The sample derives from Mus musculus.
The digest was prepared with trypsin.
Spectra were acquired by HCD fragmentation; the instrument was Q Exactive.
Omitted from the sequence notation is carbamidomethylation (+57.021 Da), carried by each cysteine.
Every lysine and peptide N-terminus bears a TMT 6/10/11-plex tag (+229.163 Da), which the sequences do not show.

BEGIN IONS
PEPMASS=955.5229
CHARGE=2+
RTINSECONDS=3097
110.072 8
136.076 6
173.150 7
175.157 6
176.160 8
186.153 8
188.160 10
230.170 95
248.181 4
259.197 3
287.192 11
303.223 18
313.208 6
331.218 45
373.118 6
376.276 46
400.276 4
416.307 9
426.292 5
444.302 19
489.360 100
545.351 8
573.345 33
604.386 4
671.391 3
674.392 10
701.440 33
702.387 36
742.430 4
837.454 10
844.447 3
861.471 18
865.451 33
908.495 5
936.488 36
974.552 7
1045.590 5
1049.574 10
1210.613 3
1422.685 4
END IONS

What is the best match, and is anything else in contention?
TIEEYAICPDLK
Match confidence: high, 99%
Alternative assignments: nothing close

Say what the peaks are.
y1 = 376.276, y2 = 489.360, y3 = 604.386, y4 = 701.440, y5 = 861.471, y6 = 974.552, y7 = 1045.590, b1 = 331.218, b2 = 444.302, b3 = 573.345, b4 = 702.387, b5 = 865.451, b6 = 936.488, b7 = 1049.574, y5-NH3 = 844.447, b2-H2O = 426.292, a1 = 303.223, a2 = 416.307, a3 = 545.351, a4 = 674.392, a5 = 837.454, a6 = 908.495, int(CPD) = 373.118, Imm-Y = 136.076, cleaved tag = 230.170

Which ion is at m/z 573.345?
What appears at m/z 573.345 is b3, namely the first 3 residues (TIE), charge 1+.

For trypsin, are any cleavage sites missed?
The peptide contains none.